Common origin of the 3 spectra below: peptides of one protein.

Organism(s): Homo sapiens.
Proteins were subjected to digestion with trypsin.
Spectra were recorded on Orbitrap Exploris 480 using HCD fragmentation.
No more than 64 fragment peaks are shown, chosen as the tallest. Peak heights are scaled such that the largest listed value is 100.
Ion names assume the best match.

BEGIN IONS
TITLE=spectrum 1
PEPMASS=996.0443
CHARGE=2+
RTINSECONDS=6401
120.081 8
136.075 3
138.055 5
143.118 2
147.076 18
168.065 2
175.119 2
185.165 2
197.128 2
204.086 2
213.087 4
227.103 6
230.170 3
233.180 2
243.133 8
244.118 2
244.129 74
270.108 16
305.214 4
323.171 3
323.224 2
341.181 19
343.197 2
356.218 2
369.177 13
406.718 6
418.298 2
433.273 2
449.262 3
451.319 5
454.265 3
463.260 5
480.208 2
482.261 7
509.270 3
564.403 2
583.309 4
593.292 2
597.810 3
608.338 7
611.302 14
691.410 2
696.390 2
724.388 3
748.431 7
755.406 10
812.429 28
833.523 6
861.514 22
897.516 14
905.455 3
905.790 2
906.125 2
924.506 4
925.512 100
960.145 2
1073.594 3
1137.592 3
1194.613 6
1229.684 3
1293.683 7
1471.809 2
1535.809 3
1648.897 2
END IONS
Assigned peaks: 147.076: y1; 244.129: y2; 343.197: y3; 509.270: b2; 608.338: b3; 755.406: b4; 812.429: b5; 925.512: b6; 1137.592: b8; 1194.613: b9; 1293.683: b10; 1535.809: b12; 1648.897: b13; 227.103: y2-NH3; 691.410: b4-CH4SO; 748.431: b5-CH4SO; 861.514: b6-CH4SO; 1073.594: b8-CH4SO; 1229.684: b10-CH4SO; 1471.809: b12-CH4SO; 897.516: a6; 197.128: int(VP); 213.087: int(PD); 243.133: int(LE); 270.108: int(PDG); 356.218: int(LEL); 369.177: int(PDGV); 482.261: int(PDGVL); 611.302: int(PDGVLE); 120.081: immonium F; 305.214: cleaved tag
Candidate peptides:
1. (+304.21)-GM(+15.99)VFGIPDGVLELVPQ [99%]

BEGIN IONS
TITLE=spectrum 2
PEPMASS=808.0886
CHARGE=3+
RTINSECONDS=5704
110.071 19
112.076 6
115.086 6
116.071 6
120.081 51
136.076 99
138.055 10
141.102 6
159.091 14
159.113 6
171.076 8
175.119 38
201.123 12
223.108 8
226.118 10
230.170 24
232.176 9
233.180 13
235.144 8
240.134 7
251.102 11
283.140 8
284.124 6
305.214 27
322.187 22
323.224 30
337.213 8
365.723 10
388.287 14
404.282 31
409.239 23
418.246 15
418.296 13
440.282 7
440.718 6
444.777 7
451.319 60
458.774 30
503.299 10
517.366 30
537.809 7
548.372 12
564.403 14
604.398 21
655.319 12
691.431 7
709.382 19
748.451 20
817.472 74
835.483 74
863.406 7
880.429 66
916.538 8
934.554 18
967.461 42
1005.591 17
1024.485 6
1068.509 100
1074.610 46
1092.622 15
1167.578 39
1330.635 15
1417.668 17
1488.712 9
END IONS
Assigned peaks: 175.119: y1; 322.187: y2; 226.118: y3++; 655.319: y5; 880.429: y7; 440.718: y7++; 967.461: y8; 1068.509: y9; 1167.578: y10; 1330.635: y11; 1417.668: y12; 1488.712: y13; 404.282: b1; 517.366: b2; 604.398: b3; 691.431: b4; 748.451: b5; 835.483: b6; 934.554: b7; 1005.591: b8; 1092.622: b9; 863.406: y7-NH3; 817.472: b6-H2O; 916.538: b7-H2O; 1074.610: b9-H2O; 201.123: int(IS); 223.108: int(SY-CO); 251.102: int(SY); 283.140: int(PQG); 120.081: immonium F; 136.076: immonium Y; 305.214: cleaved tag
Candidate peptides:
1. (+304.21)-VISSGSVASYVTSPQGFQ(+0.98)FR [95%]

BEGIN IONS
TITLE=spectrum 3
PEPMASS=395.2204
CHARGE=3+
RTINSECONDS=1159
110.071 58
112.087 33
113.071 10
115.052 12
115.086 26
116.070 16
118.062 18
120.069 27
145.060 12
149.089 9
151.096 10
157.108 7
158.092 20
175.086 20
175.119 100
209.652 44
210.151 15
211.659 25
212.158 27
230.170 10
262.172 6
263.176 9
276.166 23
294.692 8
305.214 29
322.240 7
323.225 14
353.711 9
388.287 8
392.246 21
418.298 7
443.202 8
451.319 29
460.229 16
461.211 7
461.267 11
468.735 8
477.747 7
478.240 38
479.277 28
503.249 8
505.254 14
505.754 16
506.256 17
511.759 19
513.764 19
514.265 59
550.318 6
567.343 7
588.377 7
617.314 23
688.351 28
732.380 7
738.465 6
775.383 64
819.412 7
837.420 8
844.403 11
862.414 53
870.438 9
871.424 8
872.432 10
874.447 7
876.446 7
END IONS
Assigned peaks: 175.119: y1; 276.166: y2; 478.240: y3; 392.246: b1; 479.277: b2; 550.318: b3; 353.711: b4++; 157.108: y1-H2O; 158.092: y1-NH3; 460.229: y3-H2O; 461.211: y3-NH3; 617.314: y4-NH3; 688.351: y5-NH3; 775.383: y6-NH3; 461.267: b2-H2O; 112.087: immonium R-NH3; 305.214: cleaved tag
Candidate peptides:
1. (+304.21)-SSARW(+15.99)TR [90%]

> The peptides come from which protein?
Basement membrane-specific heparan sulfate proteoglycan core protein (HSPG2, P98160).